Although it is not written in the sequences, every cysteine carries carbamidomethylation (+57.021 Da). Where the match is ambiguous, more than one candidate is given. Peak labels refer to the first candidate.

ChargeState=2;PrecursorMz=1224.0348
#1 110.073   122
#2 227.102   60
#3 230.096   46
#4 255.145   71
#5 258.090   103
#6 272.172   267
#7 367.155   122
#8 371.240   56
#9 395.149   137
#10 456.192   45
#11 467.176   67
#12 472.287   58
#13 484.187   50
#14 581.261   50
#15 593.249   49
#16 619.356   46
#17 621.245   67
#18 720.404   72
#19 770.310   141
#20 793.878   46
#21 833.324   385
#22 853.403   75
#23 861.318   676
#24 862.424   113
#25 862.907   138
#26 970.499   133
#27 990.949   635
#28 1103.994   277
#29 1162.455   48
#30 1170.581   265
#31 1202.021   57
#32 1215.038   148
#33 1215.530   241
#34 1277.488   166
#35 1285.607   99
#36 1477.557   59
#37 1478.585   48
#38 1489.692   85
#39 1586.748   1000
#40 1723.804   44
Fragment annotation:
* 272.17 = y2
* 371.24 = y3
* 472.29 = y4
* 619.36 = y5
* 720.40 = y6
* 970.50 = y8
* 1170.58 = y10
* 1285.61 = y11
* 1489.69 = y13
* 1586.75 = y14
* 793.88 = y14^2+
* 1723.80 = y15
* 990.95 = y17^2+
* 1103.99 = y19^2+
* 467.18 = b4
* 861.32 = b7
* 1162.46 = b10
* 1277.49 = b11
* 1477.56 = b13
* 255.15 = y2-NH3
* 853.40 = y15-H2O^2+
* 833.32 = a7
* 1215.04 = precursor-H2O^2+
* 1215.53 = precursor-NH3^2+
* 227.10 = internal EP
* 230.10 = internal PC-CO
* 258.09 = internal PC
* 395.15 = internal PCH
* 484.19 = internal PEPC
* 621.25 = internal PEPCH
* 110.07 = Imm-H
Rank 1: [-17.0265]-QEPEPCHPGFDAESYTFTVPR
Confidence in the match: very strong, 99%
PTMs: cyclisation to pyroglutamate on the N-terminus
Formula: C109H151N27O36S
Calculated monoisotopic mass: 2446.0536 Da
Mass error: +0.6 ppm
Protein match: Cadherin-1 (CDH1, P12830)
Measured neutral mass: 2446.055 Da

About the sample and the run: The sample was sourced from Homo sapiens. The data were collected using HCD fragmentation.